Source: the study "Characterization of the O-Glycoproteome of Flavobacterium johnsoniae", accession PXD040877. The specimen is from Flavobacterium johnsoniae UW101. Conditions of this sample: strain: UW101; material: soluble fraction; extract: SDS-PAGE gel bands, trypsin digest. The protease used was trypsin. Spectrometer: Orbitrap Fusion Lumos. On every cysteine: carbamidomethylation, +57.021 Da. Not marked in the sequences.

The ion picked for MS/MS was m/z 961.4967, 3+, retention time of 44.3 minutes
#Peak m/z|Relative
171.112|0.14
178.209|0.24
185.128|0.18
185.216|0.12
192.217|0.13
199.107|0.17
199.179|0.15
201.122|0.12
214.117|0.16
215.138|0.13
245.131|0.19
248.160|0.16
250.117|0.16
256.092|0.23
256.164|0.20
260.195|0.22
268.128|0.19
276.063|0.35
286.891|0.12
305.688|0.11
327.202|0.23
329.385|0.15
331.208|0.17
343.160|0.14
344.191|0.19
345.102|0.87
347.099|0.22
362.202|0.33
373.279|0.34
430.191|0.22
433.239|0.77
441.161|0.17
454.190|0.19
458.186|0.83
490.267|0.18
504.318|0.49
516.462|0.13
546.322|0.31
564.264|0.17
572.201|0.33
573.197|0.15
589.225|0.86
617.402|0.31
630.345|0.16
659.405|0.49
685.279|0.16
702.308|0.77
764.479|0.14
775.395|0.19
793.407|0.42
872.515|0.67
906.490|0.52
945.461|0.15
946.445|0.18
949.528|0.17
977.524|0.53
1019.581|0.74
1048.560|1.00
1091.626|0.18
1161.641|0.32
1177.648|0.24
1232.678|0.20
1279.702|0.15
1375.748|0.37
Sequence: KTISEAYLAALACDPTSAFGGVLIANTK
Reliability: very high
Other possibilities: -
PTMs: only the fixed ones
Monoisotopic mass: 2881.4895 Da
Mass error: -7.4 ppm
Backbone bonds with an ion: 16 of 27
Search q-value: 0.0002
Protein: Bifunctional purine biosynthesis protein PurH (purH, A5FJX9)
Residues: 280-307
Taxon: Flavobacterium johnsoniae
Annotated peaks: internal PT-28 at 171.112; internal LA at 185.128; internal PT at 199.107; internal IS at 201.122; internal GGV at 214.117; internal TI at 215.138; y2 at 248.160; internal LAA at 256.164; internal CD at 276.063; internal AALA at 327.202; y3-18 at 344.191; internal ACD at 347.099; y3 at 362.202; y4 at 433.239; y5 at 546.322; b6 at 630.345; y6 at 659.405; b7-18 at 775.395; b7 at 793.407; y9 at 872.515; b8 at 906.490; a9 at 949.528; b9 at 977.524; y10 at 1019.581; b10 at 1048.560; b11 at 1161.641; y12 at 1177.648; b12 at 1232.678; y14 at 1375.748